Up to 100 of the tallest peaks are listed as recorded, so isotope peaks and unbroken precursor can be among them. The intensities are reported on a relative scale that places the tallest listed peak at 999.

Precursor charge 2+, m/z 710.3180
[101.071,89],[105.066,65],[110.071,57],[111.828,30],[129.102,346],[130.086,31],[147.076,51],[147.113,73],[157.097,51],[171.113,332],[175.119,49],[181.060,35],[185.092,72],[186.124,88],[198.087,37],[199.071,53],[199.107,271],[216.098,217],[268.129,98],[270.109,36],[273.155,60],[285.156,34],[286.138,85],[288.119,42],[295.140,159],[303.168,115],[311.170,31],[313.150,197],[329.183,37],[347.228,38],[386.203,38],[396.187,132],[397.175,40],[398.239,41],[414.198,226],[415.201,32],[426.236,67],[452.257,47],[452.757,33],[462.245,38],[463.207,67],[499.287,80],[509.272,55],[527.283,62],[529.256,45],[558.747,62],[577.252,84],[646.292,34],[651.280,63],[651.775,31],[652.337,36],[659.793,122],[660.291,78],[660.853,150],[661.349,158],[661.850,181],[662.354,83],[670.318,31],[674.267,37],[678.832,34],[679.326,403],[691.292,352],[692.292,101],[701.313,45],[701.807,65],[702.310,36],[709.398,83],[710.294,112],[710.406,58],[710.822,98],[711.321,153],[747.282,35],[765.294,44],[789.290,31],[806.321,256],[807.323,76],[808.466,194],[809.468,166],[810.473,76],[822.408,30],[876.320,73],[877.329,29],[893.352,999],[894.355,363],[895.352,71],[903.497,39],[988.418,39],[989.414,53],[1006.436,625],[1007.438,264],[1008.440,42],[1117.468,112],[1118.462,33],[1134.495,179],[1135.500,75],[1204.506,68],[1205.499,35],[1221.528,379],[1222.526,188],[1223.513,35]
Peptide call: TPSQLSDNNC(+57.02)RQ
Reliability: 0.99
Theoretical neutral mass: 1418.6208 Da; Explained intensity: 66%; Cleavages seen: 10 of 11; Species: Homo sapiens; Measured neutral mass: 1418.621 Da; Order not shown by the fragments: C10-R11
Explained peaks: y1 = 147.076, y3 = 463.207, y4 = 577.252, y5 = 691.292, y6 = 806.321, y7 = 893.352, y8 = 1006.436, y9 = 1134.495, y10 = 1221.528, y11++ = 659.793, b2 = 199.107, b3 = 286.138, b4 = 414.198, b5 = 527.283, y5-NH3 = 674.267, y6-NH3 = 789.290, y7-NH3 = 876.320, y8-H2O = 988.418, y8-NH3 = 989.414, y9-H2O++ = 558.747, y10-NH3 = 1204.506, y11-NH3++ = 651.280, b3-H2O = 268.129, b4-H2O = 396.187, b4-NH3 = 397.175, b5-H2O = 509.272, a2 = 171.113, a4 = 386.203, a5 = 499.287, prec-H2O++ = 701.313, prec-NH3++ = 701.807, int(PS-CO) = 157.097, int(PS) = 185.092, int(SQ-H2O) = 198.087, int(SQ) = 216.098, int(PSQ-H2O) = 295.140, int(SQL-H2O) = 311.170, int(PSQ) = 313.150, int(SQL) = 329.183, int(PSQL) = 426.236, immonium Q = 101.071, b4 13C = 415.201, y11++ 13C = 660.291, y5 13C = 692.292, prec-NH3++ 13C = 702.310, y6 13C = 807.323, y7-NH3 13C = 877.329, y7 13C = 894.355, y7 13C2 = 895.352, y8 13C = 1007.438, y8 13C2 = 1008.440, y9 13C = 1135.500, y10 13C = 1222.526

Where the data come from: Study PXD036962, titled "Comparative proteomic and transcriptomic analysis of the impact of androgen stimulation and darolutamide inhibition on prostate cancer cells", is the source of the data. In terms of species, the sample is from Homo sapiens. Recorded for this sample: strain: VCaP; material: prostate cancer cell line. Protease: trypsin. Measured on Q Exactive Plus (HCD).